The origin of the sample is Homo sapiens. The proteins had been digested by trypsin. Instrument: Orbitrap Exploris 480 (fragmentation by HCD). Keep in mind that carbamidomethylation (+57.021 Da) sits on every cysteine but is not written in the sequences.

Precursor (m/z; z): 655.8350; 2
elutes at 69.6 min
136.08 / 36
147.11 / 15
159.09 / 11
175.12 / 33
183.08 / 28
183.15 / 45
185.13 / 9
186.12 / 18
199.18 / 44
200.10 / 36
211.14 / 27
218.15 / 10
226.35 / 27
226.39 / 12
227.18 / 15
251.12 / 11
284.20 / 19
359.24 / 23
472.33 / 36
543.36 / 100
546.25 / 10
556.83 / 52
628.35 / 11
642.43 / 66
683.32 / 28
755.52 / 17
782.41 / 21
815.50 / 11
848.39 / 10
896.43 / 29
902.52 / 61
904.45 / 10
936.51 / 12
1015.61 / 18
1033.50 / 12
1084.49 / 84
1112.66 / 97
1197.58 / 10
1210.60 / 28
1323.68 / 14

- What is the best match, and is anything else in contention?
  1. LLGMNVMEFTR (high, 99%)

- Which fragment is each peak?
  * 175.12 = y1
* 199.18 = a2
* 227.18 = b2
* 284.20 = b3
* 628.35 = b6
* 683.32 = y5
* 896.43 = y7
* 1084.49 = y9
* 1197.58 = y10